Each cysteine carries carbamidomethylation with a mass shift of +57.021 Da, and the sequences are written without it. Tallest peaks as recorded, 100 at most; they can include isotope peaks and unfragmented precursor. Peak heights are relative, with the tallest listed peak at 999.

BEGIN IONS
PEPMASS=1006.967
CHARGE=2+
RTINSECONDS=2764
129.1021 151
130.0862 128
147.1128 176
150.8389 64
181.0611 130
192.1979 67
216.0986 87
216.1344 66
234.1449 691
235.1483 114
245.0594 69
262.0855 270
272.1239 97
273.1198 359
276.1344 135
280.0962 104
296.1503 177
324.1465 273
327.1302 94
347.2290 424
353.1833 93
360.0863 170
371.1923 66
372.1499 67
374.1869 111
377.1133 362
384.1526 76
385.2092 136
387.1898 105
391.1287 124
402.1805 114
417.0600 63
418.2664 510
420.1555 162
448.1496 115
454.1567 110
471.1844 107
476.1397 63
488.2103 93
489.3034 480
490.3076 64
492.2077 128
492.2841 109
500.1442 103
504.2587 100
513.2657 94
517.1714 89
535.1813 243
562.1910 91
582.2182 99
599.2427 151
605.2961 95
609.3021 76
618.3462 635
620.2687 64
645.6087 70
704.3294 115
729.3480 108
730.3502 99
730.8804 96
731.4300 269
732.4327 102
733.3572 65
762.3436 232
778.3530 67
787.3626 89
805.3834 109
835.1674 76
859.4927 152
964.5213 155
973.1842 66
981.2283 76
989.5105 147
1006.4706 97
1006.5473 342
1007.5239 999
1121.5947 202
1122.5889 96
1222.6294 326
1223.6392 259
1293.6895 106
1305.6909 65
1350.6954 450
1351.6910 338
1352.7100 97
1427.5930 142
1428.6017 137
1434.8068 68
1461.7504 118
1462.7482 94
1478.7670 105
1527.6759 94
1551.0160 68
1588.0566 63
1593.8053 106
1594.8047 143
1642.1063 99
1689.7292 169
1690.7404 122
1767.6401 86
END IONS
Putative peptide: SANM(+15.99)DQGATDFQIEAAISK - near certain
Elemental formula: C83H133N23O33S; Monoisotopic mass: 2011.9157 Da; Intensity explained: 53%; Bonds covered: 14 of 18; Taxon: Homo sapiens; Stretches of unproven order: S1-N3, G7-A8, D10-F11
Fragment assignments: 147.1128 = y1 | 234.1449 = y2 | 347.2290 = y3 | 418.2664 = y4 | 489.3034 = y5 | 618.3462 = y6 | 731.4300 = y7 | 859.4927 = y8 | 1121.5947 = y10 | 1222.6294 = y11 | 1350.6954 = y13 | 273.1198 = b3 | 420.1555 = b4 | 535.1813 = b5 | 129.1021 = y1-H2O | 130.0862 = y1-NH3 | 216.1344 = y2-H2O | 730.8804 = y14-H2O++ | 471.1844 = b5-CH4SO | 517.1714 = b5-H2O | 599.2427 = b6-CH4SO | 262.0855 = NM(+15.99) internal | 272.1239 = EAA internal | 276.1344 = FQ internal | 353.1833 = QIE-H2O internal | 371.1923 = QIE internal | 372.1499 = DQGA internal | 377.1133 = NM(+15.99)D internal | 385.2092 = IEAA internal | 391.1287 = M(+15.99)DQ internal | 448.1496 = ANM(+15.99)D internal | 492.2077 = TDFQ internal | 235.1483 = y2 isotope | 490.3076 = y5 isotope | 732.4327 = y7 isotope | 1122.5889 = y10 isotope | 1223.6392 = y11 isotope | 1351.6910 = y13 isotope

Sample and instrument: The sample was prepared from Homo sapiens. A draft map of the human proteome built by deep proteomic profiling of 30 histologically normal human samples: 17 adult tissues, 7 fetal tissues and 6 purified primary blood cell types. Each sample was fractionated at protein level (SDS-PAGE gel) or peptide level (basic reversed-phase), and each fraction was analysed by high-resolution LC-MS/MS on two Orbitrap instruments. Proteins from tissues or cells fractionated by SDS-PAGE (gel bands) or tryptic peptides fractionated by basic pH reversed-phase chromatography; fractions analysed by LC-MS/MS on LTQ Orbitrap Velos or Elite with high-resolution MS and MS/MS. Recorded for this sample: clinical group: histologically normal; time: adult; material: monocytes; extract: basic reversed-phase peptide fractionation; method: basic reversed-phase fractionation, LTQ Orbitrap Elite; fraction: 17. The peptide ions were fragmented by HCD.